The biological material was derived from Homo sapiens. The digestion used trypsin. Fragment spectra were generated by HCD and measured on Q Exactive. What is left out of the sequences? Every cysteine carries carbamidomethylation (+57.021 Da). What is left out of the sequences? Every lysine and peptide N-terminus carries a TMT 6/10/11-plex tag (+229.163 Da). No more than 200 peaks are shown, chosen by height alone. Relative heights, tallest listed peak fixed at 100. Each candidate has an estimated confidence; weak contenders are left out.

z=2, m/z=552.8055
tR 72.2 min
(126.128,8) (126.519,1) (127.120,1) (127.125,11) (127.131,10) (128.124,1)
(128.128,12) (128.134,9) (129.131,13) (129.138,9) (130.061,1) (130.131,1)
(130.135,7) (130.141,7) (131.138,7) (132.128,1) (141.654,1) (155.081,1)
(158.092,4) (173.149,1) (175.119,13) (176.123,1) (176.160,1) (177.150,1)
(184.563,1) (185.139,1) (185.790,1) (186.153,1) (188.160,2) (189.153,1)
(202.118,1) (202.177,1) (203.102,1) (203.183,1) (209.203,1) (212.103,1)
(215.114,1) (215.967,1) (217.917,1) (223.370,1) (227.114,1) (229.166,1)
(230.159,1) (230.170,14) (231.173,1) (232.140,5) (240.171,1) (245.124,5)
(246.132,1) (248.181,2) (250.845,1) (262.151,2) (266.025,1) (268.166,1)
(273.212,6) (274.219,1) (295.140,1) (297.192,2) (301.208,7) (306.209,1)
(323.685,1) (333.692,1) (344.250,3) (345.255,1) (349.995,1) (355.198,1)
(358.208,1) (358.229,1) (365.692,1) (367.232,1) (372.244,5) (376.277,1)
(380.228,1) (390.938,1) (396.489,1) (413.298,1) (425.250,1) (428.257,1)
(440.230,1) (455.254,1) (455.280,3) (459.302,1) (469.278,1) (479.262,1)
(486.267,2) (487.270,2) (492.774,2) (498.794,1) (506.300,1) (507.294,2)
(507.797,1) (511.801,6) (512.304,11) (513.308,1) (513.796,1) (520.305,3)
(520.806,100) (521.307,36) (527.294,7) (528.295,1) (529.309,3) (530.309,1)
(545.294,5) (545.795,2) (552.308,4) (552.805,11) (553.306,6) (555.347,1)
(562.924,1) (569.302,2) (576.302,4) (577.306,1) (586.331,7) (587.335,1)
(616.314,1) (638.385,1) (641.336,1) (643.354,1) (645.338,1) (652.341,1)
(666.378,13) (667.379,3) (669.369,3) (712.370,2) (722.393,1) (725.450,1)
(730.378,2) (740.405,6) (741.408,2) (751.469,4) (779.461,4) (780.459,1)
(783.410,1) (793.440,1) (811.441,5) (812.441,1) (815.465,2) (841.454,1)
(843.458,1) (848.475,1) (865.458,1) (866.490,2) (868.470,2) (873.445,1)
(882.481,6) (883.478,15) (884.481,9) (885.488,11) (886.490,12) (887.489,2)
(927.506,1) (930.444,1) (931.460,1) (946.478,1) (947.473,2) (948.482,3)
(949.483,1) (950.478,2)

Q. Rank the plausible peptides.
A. AAM(+15.99)GPGISR 99%

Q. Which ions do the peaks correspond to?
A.
126.128	tag reporter
127.120	tag reporter
127.125	tag reporter
127.131	tag reporter
128.124	tag reporter
128.128	tag reporter
128.134	tag reporter
129.131	tag reporter
129.138	tag reporter
130.131	tag reporter
130.135	tag reporter
130.141	tag reporter
131.138	tag reporter
158.092	y1-NH3+
175.119	y1+
176.123	y1+ isotope
212.103	GPG internal
230.170	intact tag
231.173	intact tag isotope
245.124	y2-NH3+
262.151	y2+
268.166	PGI internal
273.212	a1+
301.208	b1+
344.250	a2+
345.255	a2+ isotope
355.198	PGIS internal
358.208	y3-NH3+
372.244	b2+
455.280	b3-CH4SO+
512.304	b4-CH4SO+
513.308	b4-CH4SO+ isotope
520.806	prec-CH4SO++
521.307	prec-CH4SO++ isotope
529.309	y5+
530.309	y5+ isotope
552.805	prec++
553.306	prec++ isotope
569.302	y6-NH3+
576.302	b4+
577.306	b4+ isotope
586.331	y6+
587.335	y6+ isotope
666.378	b6-CH4SO+
667.379	b6-CH4SO+ isotope
669.369	y7-CH4SO+
712.370	b6-H2O+
730.378	b6+
740.405	y8-CH4SO+
741.408	y8-CH4SO+ isotope
779.461	b7-CH4SO+
780.459	b7-CH4SO+ isotope
815.465	a7+
843.458	b7+
866.490	b8-CH4SO+

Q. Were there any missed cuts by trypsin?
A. No missed sites.

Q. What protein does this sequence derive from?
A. Phosphopentomutase (PGM2, Q96G03), residues 64 to 72.

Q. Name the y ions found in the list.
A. y1, y2, y5 and y6.